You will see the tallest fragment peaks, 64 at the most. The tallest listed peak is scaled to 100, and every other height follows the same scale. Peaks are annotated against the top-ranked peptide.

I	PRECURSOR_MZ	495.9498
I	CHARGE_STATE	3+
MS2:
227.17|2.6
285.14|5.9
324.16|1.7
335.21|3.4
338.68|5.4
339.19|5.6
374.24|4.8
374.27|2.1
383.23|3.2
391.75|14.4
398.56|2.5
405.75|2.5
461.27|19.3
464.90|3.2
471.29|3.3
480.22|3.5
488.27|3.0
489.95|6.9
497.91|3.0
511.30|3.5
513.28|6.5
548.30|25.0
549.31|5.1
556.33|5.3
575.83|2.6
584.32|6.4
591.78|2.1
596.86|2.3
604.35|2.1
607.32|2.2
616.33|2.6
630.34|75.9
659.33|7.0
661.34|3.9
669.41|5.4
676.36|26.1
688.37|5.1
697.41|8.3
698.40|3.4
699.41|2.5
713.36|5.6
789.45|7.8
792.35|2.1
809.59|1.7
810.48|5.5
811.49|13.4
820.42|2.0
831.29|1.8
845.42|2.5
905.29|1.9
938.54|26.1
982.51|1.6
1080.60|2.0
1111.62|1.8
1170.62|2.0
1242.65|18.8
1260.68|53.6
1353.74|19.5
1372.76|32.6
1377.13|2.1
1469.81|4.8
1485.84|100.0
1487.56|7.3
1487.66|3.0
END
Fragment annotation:
| m/z | ion |
|---|---|
| 1485.84 | prec |
| 630.34 | y11++ |
| 1372.76 | y12 |
| 938.54 | b7 |
| 676.36 | y7 |
| 548.30 | y6 |
| 461.27 | y5 |
| 1242.65 | y11-NH3 |
| 697.41 | b5 |
| 789.45 | y8 |
| 659.33 | y7-NH3 |
| 489.95 | prec-H2O+++ |
| 513.28 | b8++ |
| 584.32 | internal IFHK(+58.01) |
| 810.48 | b6 |
| 669.41 | a5 |
| 338.68 | y7++ |
| 374.24 | b3 |
| 511.30 | b4 |
| 488.27 | y9++ |
| 227.17 | b2 |
| 405.75 | b6++ |
| 604.35 | b10-H2O++ |
| 324.16 | internal HK(+58.01) |
Call: LIFHK(+58.01)IQSSLGGK (confidence 75%); else something unlisted (confidence 25%)
Observed mass: 1484.828 Da

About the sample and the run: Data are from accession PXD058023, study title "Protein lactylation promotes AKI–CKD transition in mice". Sample origin: Mus musculus. Sample details: material: kidney. Proteolytic enzyme: trypsin. The peptides were measured on timsTOF Pro. These are deconvoluted peaks, so an ion of higher charge, the precursor included, can appear at its 1+ m/z.